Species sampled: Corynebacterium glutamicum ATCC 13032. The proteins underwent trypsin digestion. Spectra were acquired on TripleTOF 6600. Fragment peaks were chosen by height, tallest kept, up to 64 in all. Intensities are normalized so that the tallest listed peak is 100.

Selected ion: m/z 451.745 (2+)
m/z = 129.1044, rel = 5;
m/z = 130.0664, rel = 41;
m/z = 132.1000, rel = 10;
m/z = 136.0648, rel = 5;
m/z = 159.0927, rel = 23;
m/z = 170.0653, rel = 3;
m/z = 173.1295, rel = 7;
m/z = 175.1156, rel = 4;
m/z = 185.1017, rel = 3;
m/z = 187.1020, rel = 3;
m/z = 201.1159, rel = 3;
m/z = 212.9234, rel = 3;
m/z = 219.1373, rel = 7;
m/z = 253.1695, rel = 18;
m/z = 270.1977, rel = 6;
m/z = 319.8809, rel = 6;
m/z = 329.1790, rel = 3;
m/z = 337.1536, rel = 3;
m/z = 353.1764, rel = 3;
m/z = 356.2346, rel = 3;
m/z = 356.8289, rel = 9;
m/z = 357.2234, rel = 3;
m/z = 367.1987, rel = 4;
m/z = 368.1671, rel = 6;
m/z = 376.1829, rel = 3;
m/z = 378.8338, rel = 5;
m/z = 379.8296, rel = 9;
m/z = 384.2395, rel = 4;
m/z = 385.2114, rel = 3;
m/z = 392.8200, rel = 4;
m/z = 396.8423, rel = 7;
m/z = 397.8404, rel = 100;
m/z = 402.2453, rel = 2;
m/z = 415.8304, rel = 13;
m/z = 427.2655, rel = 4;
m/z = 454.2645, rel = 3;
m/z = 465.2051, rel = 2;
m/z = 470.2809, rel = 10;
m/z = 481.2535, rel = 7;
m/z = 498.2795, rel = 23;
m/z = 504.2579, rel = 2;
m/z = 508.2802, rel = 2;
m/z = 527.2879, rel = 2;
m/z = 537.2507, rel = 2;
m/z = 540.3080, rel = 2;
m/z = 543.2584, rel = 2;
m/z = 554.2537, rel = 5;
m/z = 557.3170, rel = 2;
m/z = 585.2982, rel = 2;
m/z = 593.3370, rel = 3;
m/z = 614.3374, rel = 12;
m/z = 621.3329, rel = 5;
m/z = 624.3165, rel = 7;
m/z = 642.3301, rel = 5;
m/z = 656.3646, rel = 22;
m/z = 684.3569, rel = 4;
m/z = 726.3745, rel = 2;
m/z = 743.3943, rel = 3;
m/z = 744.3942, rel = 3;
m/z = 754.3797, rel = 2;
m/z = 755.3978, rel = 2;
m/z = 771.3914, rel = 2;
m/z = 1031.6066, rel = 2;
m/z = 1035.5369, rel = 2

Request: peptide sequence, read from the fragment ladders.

Precursor neutral mass is 901.475 Da (m/z 451.745, charge state 2+).

In the b series, reading runs from the N-terminus and begins at a proton (1.007):
b2 270.1977: +269.1904 = possibly L/I + R
b3 384.2395: +114.0418 = N
b4 498.2795: +114.0400 = N
b5 684.3569: +186.0774 = W
b6 771.3914: +87.0345 = S
Final b -> MH+ less water: 113.08 = L/I

From these steps alone: <gap 269.1904>NNWSL. Any L could be I.

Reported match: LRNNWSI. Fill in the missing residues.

The gap of 269.1904 is LR, calculated 269.185.
Calculated mass 901.477 Da; observed 901.475 Da.

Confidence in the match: firm, 98%
Peak assignments: [(132.1000, "y1"), (219.1373, "y2"), (270.1977, "b2"), (384.2395, "b3"), (498.2795, "b4"), (684.3569, "b5"), (771.3914, "b6"), (253.1695, "b2-17"), (481.2535, "b4-17"), (356.2346, "a3"), (470.2809, "a4"), (656.3646, "a5"), (743.3943, "a6"), (159.0927, "imm. W")]